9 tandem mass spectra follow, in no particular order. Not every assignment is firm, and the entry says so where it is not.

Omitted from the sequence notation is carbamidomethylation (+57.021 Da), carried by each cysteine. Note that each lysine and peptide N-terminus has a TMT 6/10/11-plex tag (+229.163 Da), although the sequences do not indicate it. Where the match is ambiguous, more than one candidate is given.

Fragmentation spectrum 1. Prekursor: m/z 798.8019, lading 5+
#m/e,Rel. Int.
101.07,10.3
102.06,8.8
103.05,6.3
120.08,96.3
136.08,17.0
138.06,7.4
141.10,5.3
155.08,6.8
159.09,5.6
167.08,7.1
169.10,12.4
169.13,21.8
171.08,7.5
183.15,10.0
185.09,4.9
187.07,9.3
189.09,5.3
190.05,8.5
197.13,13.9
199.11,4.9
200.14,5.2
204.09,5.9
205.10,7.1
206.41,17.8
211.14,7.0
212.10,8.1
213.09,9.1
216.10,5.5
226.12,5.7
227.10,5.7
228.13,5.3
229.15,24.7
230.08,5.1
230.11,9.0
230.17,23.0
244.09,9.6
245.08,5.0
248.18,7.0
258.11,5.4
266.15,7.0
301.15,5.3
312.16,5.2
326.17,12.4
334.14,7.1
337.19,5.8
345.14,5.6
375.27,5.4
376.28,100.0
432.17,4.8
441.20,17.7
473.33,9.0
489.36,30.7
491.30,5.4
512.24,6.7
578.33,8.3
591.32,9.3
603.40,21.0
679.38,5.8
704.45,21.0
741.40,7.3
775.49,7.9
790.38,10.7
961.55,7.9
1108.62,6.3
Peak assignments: none
Candidate sequences: unassigned

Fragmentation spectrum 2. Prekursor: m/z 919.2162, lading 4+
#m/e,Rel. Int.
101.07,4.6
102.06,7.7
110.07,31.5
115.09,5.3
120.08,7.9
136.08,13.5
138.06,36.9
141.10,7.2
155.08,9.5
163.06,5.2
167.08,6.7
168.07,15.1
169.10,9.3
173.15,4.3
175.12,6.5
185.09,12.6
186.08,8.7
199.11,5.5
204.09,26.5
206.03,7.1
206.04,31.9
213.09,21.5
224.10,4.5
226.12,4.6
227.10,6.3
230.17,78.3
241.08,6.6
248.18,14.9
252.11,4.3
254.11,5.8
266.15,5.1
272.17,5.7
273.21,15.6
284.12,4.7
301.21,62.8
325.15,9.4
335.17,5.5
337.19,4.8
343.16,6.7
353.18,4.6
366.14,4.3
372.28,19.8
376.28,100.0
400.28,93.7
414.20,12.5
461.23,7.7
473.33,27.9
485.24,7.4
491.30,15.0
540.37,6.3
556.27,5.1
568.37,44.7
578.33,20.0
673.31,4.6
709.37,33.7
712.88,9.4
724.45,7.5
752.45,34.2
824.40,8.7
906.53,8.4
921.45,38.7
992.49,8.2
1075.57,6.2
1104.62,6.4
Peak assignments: none
Candidate sequences: no confident match

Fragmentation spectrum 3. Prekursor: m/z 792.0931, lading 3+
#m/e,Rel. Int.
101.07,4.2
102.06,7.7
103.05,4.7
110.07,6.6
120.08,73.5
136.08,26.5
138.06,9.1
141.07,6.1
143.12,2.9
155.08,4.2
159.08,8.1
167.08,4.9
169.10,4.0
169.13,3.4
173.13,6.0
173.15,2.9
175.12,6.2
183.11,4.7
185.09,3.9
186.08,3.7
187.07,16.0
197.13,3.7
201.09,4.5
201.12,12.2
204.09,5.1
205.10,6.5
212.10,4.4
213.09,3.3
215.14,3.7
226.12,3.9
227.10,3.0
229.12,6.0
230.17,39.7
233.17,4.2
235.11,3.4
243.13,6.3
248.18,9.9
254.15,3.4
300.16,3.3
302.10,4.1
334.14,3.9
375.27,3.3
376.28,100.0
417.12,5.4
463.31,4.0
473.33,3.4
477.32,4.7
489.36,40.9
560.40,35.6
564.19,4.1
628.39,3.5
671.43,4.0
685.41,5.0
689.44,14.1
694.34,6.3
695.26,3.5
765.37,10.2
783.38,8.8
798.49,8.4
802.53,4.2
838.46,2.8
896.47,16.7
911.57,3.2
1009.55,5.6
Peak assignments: 376.28 = y1 +K; 489.36 = y2 +L; 560.40 = y3 +A; 689.44 = y4 +E; 802.53 = y5 +L; 783.38 = b5; 896.47 = b6 +L; 1009.55 = b7 +L; 671.43 = y4-H2O; 694.34 = b4-H2O; 685.41 = b5-H3PO4; 765.37 = b5-H2O; 798.49 = b6-H3PO4; 911.57 = b7-H3PO4; 159.08 = internal GE-CO; 187.07 = internal GE; 197.13 = internal IT-H2O; 201.09 = internal EA; 201.12 = internal DL-CO; 205.10 = internal FG; 215.14 = internal IT; 229.12 = internal DL; 243.13 = internal LE; 302.10 = internal GED; 334.14 = internal FGE; 417.12 = internal GEDD; 102.06 = imm(E); 120.08 = imm(F); 230.17 = intact tag
Candidate sequences:
- ST[Phospho]ITALLFGEDDLEALK - 0.70
- S[Phospho]TITALLFGEDDLEALK - 0.15
- STIT[Phospho]ALLFGEDDLEALK - 0.10
Same sequence; the site is what is uncertain.

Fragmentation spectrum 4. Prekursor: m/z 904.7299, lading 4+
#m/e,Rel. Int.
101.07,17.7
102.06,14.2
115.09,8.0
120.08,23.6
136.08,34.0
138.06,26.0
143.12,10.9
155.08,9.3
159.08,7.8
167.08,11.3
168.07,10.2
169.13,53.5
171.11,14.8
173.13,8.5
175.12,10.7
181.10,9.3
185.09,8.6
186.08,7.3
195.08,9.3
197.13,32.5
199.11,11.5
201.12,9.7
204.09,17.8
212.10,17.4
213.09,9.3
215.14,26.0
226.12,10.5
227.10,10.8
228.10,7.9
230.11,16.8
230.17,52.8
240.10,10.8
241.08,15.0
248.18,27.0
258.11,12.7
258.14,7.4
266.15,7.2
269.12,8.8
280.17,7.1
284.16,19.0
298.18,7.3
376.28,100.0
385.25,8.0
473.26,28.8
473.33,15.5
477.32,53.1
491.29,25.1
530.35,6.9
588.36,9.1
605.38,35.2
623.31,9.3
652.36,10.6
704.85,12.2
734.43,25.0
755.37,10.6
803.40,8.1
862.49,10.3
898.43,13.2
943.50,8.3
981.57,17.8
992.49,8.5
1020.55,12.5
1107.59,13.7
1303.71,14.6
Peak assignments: none
Candidate sequences: unidentified

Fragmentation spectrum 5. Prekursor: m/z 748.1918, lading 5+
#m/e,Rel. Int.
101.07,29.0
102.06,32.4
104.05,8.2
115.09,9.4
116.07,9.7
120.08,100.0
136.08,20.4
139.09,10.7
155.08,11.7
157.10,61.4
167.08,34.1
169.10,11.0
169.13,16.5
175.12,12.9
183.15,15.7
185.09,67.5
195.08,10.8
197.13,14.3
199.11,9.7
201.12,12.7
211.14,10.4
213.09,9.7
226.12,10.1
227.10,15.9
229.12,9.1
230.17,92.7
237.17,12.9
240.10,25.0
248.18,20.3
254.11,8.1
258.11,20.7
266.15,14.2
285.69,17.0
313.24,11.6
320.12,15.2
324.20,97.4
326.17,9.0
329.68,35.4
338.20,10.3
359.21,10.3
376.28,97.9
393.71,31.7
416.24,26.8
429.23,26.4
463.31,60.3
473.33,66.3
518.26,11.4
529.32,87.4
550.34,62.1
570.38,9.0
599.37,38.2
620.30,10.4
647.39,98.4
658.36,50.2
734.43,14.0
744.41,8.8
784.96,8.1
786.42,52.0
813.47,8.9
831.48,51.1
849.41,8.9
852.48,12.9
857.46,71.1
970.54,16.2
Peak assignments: none
Candidate sequences: unknown

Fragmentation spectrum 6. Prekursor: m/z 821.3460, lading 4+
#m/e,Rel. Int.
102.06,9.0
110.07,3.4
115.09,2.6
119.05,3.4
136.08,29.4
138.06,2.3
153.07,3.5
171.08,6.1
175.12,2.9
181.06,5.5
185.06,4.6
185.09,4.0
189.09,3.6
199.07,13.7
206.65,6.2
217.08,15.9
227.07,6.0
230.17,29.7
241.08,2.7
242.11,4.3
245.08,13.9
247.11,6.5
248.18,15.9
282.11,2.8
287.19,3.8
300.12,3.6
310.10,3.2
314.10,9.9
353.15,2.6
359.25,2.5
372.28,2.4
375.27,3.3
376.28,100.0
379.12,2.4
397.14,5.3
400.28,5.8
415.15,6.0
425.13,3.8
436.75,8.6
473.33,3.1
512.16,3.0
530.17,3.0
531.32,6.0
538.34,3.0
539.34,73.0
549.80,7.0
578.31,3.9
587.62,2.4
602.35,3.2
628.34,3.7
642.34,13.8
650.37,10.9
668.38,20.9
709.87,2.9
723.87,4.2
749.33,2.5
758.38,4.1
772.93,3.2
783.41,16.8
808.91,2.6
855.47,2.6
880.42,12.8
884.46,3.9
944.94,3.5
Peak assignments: none
Candidate sequences: not identified

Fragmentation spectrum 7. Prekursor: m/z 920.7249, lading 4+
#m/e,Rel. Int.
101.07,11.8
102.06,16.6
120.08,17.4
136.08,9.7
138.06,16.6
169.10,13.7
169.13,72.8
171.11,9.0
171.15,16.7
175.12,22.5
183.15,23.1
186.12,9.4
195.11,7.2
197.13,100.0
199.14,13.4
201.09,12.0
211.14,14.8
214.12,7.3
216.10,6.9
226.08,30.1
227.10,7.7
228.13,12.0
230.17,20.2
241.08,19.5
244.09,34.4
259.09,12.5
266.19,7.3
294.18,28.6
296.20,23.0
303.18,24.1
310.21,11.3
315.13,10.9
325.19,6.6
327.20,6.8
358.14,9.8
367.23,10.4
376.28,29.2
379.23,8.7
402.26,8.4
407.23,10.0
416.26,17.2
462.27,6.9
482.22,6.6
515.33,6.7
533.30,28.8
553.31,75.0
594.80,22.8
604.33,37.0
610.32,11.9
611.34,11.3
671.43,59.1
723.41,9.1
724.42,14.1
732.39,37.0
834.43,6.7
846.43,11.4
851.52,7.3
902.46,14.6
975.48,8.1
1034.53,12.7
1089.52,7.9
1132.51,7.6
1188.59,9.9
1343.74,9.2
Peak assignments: none
Candidate sequences: not identified

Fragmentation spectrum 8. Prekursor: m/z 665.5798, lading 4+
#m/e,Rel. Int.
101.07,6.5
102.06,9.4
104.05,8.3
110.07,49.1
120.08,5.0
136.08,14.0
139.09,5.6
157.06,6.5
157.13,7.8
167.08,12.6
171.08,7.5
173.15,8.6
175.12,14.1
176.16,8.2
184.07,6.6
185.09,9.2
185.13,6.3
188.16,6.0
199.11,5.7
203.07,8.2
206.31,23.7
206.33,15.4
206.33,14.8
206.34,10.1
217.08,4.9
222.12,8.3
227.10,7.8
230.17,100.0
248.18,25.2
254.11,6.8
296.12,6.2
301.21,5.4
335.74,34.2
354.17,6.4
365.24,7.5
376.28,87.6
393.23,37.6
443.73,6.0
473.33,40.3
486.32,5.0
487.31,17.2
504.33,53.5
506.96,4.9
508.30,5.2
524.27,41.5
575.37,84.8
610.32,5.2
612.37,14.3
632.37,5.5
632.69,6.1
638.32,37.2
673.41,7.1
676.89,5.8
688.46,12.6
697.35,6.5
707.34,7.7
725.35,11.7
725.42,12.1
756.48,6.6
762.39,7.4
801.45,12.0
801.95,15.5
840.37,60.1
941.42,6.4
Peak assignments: none
Candidate sequences: unknown

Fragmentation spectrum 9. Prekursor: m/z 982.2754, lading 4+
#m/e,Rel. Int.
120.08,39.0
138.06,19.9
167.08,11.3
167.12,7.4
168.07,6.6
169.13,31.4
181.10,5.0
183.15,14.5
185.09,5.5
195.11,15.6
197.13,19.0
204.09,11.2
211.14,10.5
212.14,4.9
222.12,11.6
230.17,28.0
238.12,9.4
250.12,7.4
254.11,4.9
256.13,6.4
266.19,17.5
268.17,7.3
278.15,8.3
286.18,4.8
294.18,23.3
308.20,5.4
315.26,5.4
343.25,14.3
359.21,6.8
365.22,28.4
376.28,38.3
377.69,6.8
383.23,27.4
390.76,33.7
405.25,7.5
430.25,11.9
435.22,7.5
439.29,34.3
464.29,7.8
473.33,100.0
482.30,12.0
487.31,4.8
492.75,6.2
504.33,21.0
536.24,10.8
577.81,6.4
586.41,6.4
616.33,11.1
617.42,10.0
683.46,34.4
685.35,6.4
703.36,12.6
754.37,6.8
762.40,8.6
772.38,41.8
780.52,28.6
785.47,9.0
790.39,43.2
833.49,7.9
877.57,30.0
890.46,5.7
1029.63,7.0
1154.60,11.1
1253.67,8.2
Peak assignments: none
Candidate sequences: not identified

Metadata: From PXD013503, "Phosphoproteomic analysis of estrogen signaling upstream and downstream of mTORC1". The biological source of the sample is Homo sapiens. The study examines how estrogen signaling in breast cancer cells acts upstream and downstream of mTORC1 by comparing phosphoproteomes of cells treated with estrogen alone or with estrogen plus the mTOR inhibitor rapamycin. The samples were TMT-labelled and pooled, and each run holds all conditions mixed. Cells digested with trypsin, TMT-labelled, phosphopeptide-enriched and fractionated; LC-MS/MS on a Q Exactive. Recorded on Q Exactive.